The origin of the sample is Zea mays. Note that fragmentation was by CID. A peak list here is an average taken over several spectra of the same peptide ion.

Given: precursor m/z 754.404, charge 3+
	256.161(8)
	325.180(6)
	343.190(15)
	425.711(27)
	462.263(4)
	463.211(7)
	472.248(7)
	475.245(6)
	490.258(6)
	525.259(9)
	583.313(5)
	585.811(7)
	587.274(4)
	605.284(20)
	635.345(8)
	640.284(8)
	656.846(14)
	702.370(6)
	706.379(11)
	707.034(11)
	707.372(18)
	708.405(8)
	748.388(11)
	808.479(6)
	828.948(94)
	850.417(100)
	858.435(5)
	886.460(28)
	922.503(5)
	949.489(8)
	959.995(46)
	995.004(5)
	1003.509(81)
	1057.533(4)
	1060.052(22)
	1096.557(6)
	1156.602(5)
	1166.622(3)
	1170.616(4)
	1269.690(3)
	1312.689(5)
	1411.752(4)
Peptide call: AALSFDPRPPLFVPLDSGAYK
Posterior probability: 99%
Formula: C107H161N25O29
Monoisotopic mass: 2260.1892 Da
Bonds covered: 11 of 20
Taxon: Zea mays
Order not shown by the fragments: P7-R8, P9-L11, P14-L15, S17-K21
Ions assigned:
  525.259 y5
  640.284 y6
  850.417 y8
  425.711 y8^2+
  949.489 y9
  475.245 y9^2+
  1096.557 y10
  702.370 y13^2+
  828.948 y15^2+
  886.460 y16^2+
  959.995 y17^2+
  1003.509 y18^2+
  1060.052 y19^2+
  707.034 y19^3+
  256.161 b3
  343.190 b4
  490.258 b5
  605.284 b6
  858.435 b8
  583.313 b11^2+
  1312.689 b12
  656.846 b12^2+
  1411.752 b13
  706.379 b13^2+
  325.180 b4-18
  472.248 b5-18
  587.274 b6-18
  462.263 a5
  748.388 precursor-18^3+
  463.211 internal-LSFD
  708.405 internal-PRPPLF
  707.372 y19^3+ 13C